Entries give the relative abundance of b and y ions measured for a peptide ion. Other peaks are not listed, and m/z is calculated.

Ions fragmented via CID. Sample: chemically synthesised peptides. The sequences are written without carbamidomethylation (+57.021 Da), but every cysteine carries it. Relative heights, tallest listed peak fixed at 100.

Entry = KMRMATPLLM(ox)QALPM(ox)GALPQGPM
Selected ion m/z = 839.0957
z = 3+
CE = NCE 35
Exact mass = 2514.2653
# m/e,Int.,label
247.111,2,y2
260.143,1,b2
304.133,3,y3
309.664,1,b5²⁺
360.188,1,b6²⁺
416.244,1,b3
432.191,1,y4
465.257,2,b8²⁺
521.799,3,b9²⁺
529.244,24,y5
547.284,1,b4
595.316,4,b10²⁺
618.321,1,b5
642.328,4,y6
659.346,2,b11²⁺
694.864,5,b12²⁺
713.365,1,y7
719.369,4,b6
751.406,22,b13²⁺
770.387,1,y8
816.422,2,b7
873.450,2,b15²⁺
917.422,1,y9
929.506,2,b8
937.480,9,b17²⁺
994.022,100,b18²⁺
1014.475,18,y10
1042.548,3,b19²⁺
1042.590,3,b9
1106.577,45,b20²⁺
1127.559,6,y11
1128.572,2,y21²⁺
1135.088,51,b21²⁺
1183.614,1,b22²⁺
1189.625,1,b10
1194.092,1,y22²⁺
1198.596,1,y12
1317.684,1,b11
1326.654,2,y13
1473.690,2,y14
1501.805,1,b13
1586.774,1,y15
1796.911,1,y17
//

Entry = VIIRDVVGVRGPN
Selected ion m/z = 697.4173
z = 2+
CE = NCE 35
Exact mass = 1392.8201
# m/e,Int.,label
213.160,3,b2
287.135,4,y3
300.167,11,y6²⁺
349.701,2,y7²⁺
399.235,5,y8²⁺
426.769,3,b8²⁺
443.236,6,y4
456.749,2,y9²⁺
482.345,14,b4
534.799,7,y10²⁺
542.305,6,y5
554.353,100,b10²⁺
591.341,9,y11²⁺
597.372,82,b5
599.326,31,y6
647.883,21,y12²⁺
795.509,19,b7
797.463,35,y8
852.530,15,b8
912.490,20,y9
951.599,30,b9
1068.591,2,y10
1107.700,3,b10
1164.721,10,b11
1261.774,6,b12
//

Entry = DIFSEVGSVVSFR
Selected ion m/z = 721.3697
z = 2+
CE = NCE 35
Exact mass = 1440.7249
# m/e,Int.,label
229.118,4,b2
322.187,4,y2
376.187,7,b3
376.208,7,y7²⁺
409.219,32,y3
425.743,1,y8²⁺
463.219,8,b4
490.264,1,y9²⁺
508.288,24,y4
533.780,1,y10²⁺
592.261,22,b5
607.314,100,y11²⁺
607.356,100,y5
691.330,38,b6
694.388,13,y6
748.351,5,b7
751.410,90,y7
835.383,4,b8
850.478,67,y8
934.452,11,b9
979.521,20,y9
1033.520,24,b10
1066.553,25,y10
1120.552,5,b11
1213.621,7,y11
1267.620,3,b12
//

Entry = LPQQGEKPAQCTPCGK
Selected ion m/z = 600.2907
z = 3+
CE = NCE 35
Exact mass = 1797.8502
# m/e,Int.,label
182.586,1,y3²⁺
204.134,2,y2
211.144,4,b2
231.112,1,y4²⁺
281.636,1,y5²⁺
339.203,4,b3
361.652,2,y6²⁺
364.165,2,y3
391.214,1,b7²⁺
425.681,4,y7²⁺
439.740,2,b8²⁺
461.199,18,y8²⁺
461.218,18,y4
467.261,10,b4
475.259,2,b9²⁺
509.726,22,y9²⁺
539.288,2,b10²⁺
562.265,4,y5
573.773,13,y10²⁺
619.303,1,b11²⁺
638.295,8,y11²⁺
653.325,9,b6
666.805,81,y12²⁺
669.827,3,b12²⁺
718.354,1,b13²⁺
722.296,100,y6
730.835,51,y13²⁺
781.420,9,b7
794.864,52,y14²⁺
798.369,3,b14²⁺
843.390,25,y15²⁺
850.355,8,y7
878.473,1,b8
921.392,3,y8
949.510,2,b9
1018.444,13,y9
1077.569,1,b10
1146.539,1,y10
1237.599,1,b11
1275.582,1,y11
1332.604,1,y12
1338.647,1,b12
1460.662,1,y13
//

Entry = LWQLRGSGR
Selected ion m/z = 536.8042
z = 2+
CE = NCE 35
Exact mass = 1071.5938
# m/e,Int.,label
175.119,22,y1
232.140,7,y2
266.651,7,y5²⁺
300.171,67,b2
319.172,15,y3
323.193,11,y6²⁺
349.211,5,b5²⁺
376.194,100,y4
387.222,21,y7²⁺
421.238,8,b7²⁺
428.229,33,b3
449.748,8,b8²⁺
480.262,48,y8²⁺
532.295,1,y5
541.313,7,b4
645.379,12,y6
697.414,40,b5
754.436,8,b6
773.438,14,y7
841.468,12,b7
898.489,50,b8
959.517,2,y8
//

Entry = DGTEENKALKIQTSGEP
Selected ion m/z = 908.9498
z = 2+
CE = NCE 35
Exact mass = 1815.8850
# m/e,Int.,label
274.103,1,b3
302.135,1,y3
389.167,1,y4
403.146,1,b4
423.185,1,b8²⁺
430.230,1,y8²⁺
490.214,1,y5
532.189,2,b5
543.775,1,b10²⁺
586.338,1,y11²⁺
600.317,2,b11²⁺
618.273,4,y6
643.359,1,y12²⁺
646.231,2,b6
664.346,2,b12²⁺
714.870,3,b13²⁺
731.357,5,y7
758.386,2,b14²⁺
772.402,3,y14²⁺
774.326,4,b7
786.897,6,b15²⁺
845.364,12,b8
851.418,100,b16²⁺
851.436,100,y16²⁺
859.452,13,y8
958.448,30,b9
972.536,5,y9
1043.573,5,y10
1086.543,7,b10
1171.668,5,y11
1199.627,12,b11
1285.711,3,y12
1327.685,7,b12
1414.754,1,y13
1428.733,2,b13
1515.765,1,b14
1572.786,1,b15
//